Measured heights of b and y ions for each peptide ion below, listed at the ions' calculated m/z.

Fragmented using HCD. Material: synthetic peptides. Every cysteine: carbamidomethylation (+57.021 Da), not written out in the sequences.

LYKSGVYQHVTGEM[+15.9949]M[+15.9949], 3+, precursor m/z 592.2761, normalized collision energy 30
[166.053,100][y(1)] [277.155,17][b(2)] [313.089,31][y(2)] [405.250,5][b(3)] [470.250,3][b(8)^2] [492.282,8][b(4)]
[499.153,4][y(4)] [538.780,22][b(9)^2] [549.303,2][b(5)] [588.314,11][b(10)^2] [600.200,5][y(5)] [638.838,14][b(11)^2]
[648.372,7][b(6)] [667.349,17][b(12)^2] [731.870,56][b(13)^2] [749.837,6][y(13)^2] [805.388,21][b(14)^2] [811.435,5][b(7)]
[939.493,8][b(8)] [1076.552,3][b(9)] [1175.621,5][b(10)]

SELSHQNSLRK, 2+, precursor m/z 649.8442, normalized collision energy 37
[147.113,26][y(1)] [217.082,100][b(2)] [303.214,9][y(2)] [330.166,15][b(3)] [416.298,14][y(3)] [417.198,7][b(4)]
[441.749,41][y(7)^2] [485.265,36][y(8)^2] [503.330,10][y(4)] [541.807,13][y(9)^2] [554.257,8][b(5)] [576.791,6][b(10)^2]
[617.373,49][y(5)] [745.432,81][y(6)] [882.490,46][y(7)] [969.522,76][y(8)] [1082.607,17][y(9)]

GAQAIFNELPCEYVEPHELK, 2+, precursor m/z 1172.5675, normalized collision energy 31
[129.066,6][b(2)] [147.113,2][y(1)] [257.124,46][b(3)] [260.197,3][y(2)] [328.162,83][b(4)] [389.239,6][y(3)]
[441.246,27][b(5)] [526.298,9][y(4)] [588.314,8][b(6)] [623.351,95][y(5)] [700.829,3][y(11)^2] [702.357,2][b(7)]
[752.394,19][y(6)] [831.400,15][b(8)] [851.462,9][y(7)] [944.484,6][b(9)] [1014.525,10][y(8)] [1143.568,4][y(9)]
[1303.599,5][y(10)] [1400.651,100][y(11)] [1513.736,19][y(12)] [1642.778,7][y(13)] [1756.821,11][y(14)] [1903.890,14][y(15)]

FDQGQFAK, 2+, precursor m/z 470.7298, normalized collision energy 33
[147.113,60][y(1)] [218.150,53][y(2)] [263.103,39][b(2)] [365.218,69][y(3)] [391.161,7][b(3)] [448.183,2][b(4)]
[493.277,13][y(4)] [550.298,91][y(5)] [576.241,11][b(5)] [678.357,69][y(6)] [793.384,100][y(7)]

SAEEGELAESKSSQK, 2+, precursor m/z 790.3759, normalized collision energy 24
[147.113,11][y(1)] [159.076,10][b(2)] [288.119,21][b(3)] [362.203,8][y(3)] [417.162,28][b(4)] [449.235,34][y(4)]
[577.330,19][y(5)] [582.299,30][y(11)^2] [603.226,37][b(6)] [646.820,65][y(12)^2] [664.362,54][y(6)] [711.341,81][y(13)^2]
[716.310,26][b(7)] [717.323,8][b(14)^2] [746.860,8][y(14)^2] [787.347,23][b(8)] [793.405,55][y(7)] [864.442,100][y(8)]
[916.389,19][b(9)] [977.526,78][y(9)] [1106.569,10][y(10)] [1131.516,6][b(11)] [1163.590,62][y(11)]

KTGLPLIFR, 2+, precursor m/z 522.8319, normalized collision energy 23
[400.255,25][b(4)] [645.408,75][y(5)] [815.514,50][y(7)] [916.561,100][y(8)]

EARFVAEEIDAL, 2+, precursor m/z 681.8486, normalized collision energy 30
[132.102,22][y(1)] [201.087,8][b(2)] [203.139,35][y(2)] [318.166,8][y(3)] [337.685,1][b(6)^2] [357.188,5][b(3)]
[402.206,7][b(7)^2] [431.250,2][y(4)] [466.727,26][b(8)^2] [504.257,4][b(4)] [523.269,4][b(9)^2] [580.783,9][b(10)^2]
[603.325,25][b(5)] [616.301,3][b(11)^2] [674.362,24][b(6)] [803.405,43][b(7)] [932.447,100][b(8)] [1045.531,19][b(9)]
[1160.558,44][b(10)] [1231.595,10][b(11)]

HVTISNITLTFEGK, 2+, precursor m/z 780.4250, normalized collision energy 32
[204.134,24][y(2)] [237.135,100][b(2)] [333.177,13][y(3)] [338.182,14][b(3)] [433.740,4][b(8)^2] [451.266,5][b(4)]
[480.245,17][y(4)] [538.298,5][b(5)] [540.806,3][b(10)^2] [581.293,25][y(5)] [652.341,6][b(6)] [694.377,15][y(6)]
[765.425,10][b(7)] [795.425,23][y(7)] [866.473,5][b(8)] [908.509,7][y(8)] [979.557,4][b(9)] [1022.552,11][y(9)]
[1080.605,6][b(10)] [1109.584,25][y(10)] [1222.668,13][y(11)] [1227.673,2][b(11)] [1323.715,70][y(12)] [1356.716,5][b(12)]
[1413.737,2][b(13)] [1422.784,11][y(13)]